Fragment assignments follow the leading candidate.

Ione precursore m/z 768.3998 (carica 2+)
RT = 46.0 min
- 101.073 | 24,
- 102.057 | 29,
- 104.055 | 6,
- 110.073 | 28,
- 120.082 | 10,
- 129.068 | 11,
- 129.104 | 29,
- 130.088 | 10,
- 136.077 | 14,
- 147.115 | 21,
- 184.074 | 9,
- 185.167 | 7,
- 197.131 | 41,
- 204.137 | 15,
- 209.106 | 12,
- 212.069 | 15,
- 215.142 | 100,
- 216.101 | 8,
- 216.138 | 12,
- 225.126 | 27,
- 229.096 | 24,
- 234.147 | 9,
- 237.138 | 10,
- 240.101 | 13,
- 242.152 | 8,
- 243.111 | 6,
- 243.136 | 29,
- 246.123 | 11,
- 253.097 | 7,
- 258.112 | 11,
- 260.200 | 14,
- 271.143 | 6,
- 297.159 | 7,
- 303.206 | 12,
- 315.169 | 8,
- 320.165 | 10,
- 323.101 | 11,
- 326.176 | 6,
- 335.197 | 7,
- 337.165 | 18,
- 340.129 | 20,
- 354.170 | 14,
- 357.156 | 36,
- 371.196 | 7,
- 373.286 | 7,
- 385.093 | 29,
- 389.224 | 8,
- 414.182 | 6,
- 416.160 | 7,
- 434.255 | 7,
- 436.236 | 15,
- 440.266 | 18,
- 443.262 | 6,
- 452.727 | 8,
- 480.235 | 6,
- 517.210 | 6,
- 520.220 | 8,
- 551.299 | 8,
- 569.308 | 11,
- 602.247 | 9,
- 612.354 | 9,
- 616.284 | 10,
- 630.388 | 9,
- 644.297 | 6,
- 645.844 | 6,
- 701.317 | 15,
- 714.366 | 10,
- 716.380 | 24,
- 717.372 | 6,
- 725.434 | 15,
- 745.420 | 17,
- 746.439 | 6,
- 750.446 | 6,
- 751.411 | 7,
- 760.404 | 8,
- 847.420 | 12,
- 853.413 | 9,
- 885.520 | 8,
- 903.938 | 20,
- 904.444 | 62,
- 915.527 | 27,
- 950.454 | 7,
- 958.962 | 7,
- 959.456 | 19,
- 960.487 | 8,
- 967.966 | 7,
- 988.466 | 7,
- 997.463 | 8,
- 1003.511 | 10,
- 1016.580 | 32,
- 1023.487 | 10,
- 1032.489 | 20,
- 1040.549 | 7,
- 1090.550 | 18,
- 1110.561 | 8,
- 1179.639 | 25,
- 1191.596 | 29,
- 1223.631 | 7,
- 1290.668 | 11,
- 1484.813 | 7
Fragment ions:
Q immonium	101.07
E immonium	102.06
y1-H2O	129.10
y1-NH3	130.09
Y immonium	136.08
y1	147.12
b2-NH3	212.07
b2	229.10
y2	260.20
b3-NH3	340.13
b3	357.16
internal QEI	371.20
y3	373.29
b4	520.22
y5	630.39
y11-NH3 2+	645.84
y6	745.42
y8	915.53
y9	1016.58
y10	1179.64
y11-NH3	1290.67
Hits:
#1 NNQYTGIDQEILK: 99%
PTMs: none | Chemical formula: C66H106N18O24 | Theoretical neutral mass: 1534.7627 Da | Mass error: +14.5 ppm | Cleavages seen: 9 of 12 | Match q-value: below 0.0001

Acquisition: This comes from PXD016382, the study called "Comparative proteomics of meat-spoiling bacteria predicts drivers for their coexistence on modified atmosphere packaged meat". Recorded for this sample: material: bacterial cells; medium: meat simulation medium; time: exponential growth phase. The enzyme used for digestion was trypsin. How were the spectra acquired? On Q Exactive HF-X, using HCD.